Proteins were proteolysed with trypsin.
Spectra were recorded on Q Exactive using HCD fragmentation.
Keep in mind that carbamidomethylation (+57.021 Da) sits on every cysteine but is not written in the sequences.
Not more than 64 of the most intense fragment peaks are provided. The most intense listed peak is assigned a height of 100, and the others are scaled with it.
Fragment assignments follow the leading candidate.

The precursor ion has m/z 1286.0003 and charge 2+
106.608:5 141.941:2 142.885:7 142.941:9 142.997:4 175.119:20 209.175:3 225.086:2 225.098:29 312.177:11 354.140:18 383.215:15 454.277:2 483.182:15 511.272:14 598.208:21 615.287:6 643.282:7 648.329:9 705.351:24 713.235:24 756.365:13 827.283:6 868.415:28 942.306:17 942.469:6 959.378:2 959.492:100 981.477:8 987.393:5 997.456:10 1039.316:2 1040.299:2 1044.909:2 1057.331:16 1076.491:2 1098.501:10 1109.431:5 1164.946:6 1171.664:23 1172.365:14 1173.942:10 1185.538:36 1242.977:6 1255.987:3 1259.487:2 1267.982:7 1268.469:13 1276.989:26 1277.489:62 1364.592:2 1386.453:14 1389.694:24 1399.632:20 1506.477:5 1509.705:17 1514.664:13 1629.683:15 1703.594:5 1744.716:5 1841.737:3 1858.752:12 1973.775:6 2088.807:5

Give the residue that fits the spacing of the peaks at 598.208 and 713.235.
Subtraction gives 115.027, which matches the residue mass of aspartate (D) (115.027).

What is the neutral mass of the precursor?
Computed: 2569.986 Da. Method: (m/z − 1.00728) × 2.

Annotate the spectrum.
175.119,y1 +R
312.177,y2 +H
383.215,y3 +A
511.272,y4 +Q
648.329,y5 +H
705.351,y6 +G
868.415,y7 +Y
997.456,y8 +E
1098.501,y9 +T
1185.538,y10 +S
1399.632,y12 +DV
1514.664,y13 +D
1629.683,y14 +D
1744.716,y15 +D
1858.752,y16 +N
1973.775,y17 +D
987.393,y17^2
2088.807,y18 +D
1044.909,y18^2
1109.431,y19^2 +E
1173.942,y20^2 +E
225.098,b2 +SH
354.140,b3 +E
483.182,b4 +E
598.208,b5 +D
713.235,b6 +D
827.283,b7 +N
942.306,b8 +D
1057.331,b9 +D
1172.365,b10 +D
1386.453,b12 +DV
1841.737,y16-NH3
1164.946,y20-H2O^2
1039.316,b9-H2O
1040.299,b9-NH3
1276.989,parent-H2O^2
1277.489,parent-NH3^2

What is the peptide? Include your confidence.
* SHEEDDNDDDDVSTEYGHQAHR | confident, 99%

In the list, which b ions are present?
b2, b3, b4, b5, b6, b7, b8, b9, b10 and b12.

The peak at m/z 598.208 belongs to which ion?
m/z 598.208 is due to b5, that is, the first 5 residues (SHEED), charge 1+.

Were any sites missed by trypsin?
No, none.